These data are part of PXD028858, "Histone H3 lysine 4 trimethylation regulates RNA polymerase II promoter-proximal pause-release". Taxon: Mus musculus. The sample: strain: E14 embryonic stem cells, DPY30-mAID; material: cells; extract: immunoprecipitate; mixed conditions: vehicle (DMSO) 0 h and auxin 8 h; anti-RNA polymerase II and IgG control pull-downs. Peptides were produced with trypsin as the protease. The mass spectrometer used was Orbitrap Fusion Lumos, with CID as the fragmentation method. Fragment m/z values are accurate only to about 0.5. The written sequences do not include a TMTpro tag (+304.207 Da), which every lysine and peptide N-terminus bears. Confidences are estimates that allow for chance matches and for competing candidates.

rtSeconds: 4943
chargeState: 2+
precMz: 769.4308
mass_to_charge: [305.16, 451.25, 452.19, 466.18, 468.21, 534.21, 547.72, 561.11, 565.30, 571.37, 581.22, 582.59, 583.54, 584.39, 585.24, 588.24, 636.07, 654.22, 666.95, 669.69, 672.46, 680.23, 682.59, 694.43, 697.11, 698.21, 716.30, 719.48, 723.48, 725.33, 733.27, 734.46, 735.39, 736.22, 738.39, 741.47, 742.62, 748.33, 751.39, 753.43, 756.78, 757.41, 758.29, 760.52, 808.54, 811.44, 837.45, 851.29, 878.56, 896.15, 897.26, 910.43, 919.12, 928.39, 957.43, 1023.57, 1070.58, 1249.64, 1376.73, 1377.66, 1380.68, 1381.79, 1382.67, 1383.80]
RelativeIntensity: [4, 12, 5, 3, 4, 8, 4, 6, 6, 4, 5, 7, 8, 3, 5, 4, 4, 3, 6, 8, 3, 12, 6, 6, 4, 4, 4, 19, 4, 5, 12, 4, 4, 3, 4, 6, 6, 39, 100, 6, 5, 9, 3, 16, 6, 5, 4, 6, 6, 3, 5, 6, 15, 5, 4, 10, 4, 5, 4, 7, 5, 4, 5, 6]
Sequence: YLTEVLPENR [0.90]
Molecular formula: C63[13C]7H113N15[15N]2O21; Theoretical neutral mass: 1536.8472 Da; Precursor mass error: -0.1 ppm; Cleavages seen: 6 of 9; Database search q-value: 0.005; Protein match: Kinetochore-associated protein 1 (Kntc1, Q8C3Y4); Residues: 391-400; Taxon: Mus musculus; Observed mass: 1536.847 Da
Assigned peaks:
b1: 468.21
b2: 581.22
prec-18^2: 760.52
b4: 811.44
b5: 910.43
y8: 957.43
b6: 1023.57
y9: 1070.58
b8: 1249.64